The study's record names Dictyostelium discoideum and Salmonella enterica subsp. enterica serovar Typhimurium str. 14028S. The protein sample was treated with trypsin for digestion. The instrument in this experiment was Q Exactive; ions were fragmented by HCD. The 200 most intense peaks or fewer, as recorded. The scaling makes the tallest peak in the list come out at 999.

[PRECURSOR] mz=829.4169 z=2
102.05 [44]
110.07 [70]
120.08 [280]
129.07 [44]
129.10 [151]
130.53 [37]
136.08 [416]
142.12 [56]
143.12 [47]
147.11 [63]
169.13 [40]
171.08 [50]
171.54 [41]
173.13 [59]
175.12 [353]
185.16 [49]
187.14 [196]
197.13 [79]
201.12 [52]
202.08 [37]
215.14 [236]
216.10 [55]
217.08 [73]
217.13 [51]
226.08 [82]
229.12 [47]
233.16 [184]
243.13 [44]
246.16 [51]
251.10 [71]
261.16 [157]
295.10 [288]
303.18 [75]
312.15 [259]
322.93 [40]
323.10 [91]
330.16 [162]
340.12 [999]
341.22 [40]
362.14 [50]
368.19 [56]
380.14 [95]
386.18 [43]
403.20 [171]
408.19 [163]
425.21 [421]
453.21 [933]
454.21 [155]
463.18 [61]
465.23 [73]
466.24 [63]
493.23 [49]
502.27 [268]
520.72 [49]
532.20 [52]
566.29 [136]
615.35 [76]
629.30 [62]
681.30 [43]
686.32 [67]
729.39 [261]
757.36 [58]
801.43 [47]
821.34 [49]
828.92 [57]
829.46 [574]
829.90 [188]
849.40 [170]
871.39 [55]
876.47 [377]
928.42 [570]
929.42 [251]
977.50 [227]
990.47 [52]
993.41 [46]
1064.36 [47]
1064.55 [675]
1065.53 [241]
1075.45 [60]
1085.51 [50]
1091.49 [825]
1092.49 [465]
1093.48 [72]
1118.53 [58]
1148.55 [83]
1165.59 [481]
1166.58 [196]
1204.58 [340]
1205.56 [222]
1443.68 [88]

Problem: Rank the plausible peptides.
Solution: LTDYTSTFNIVNNR
Conf.: high

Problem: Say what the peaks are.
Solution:
imm(F) 120.08
imm(Y) 136.08
y1 175.12
a2 187.14
b2-H2O 197.13
b2 215.14
b3-H2O 312.15
b3 330.16
internal TDY 380.14
y3-NH3 386.18
y3 403.20
a4 465.23
b4 493.23
y4 502.27
y5 615.35
b6 681.30
y6 729.39
y7 876.47
y8 977.50
y9 1064.55
y10 1165.59
y12 1443.68

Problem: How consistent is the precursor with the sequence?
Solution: Using the theoretical m/z of 829.4127, one obtains an error of +5.1 ppm.

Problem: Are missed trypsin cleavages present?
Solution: No site was missed.

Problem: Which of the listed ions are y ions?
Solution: y1, y3, y4, y5, y6, y7, y8, y9, y10 and y12.

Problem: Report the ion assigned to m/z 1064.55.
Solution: Ion y9 is the peak at m/z 1064.55: the last 9 residues (STFNIVNNR), charge 1+.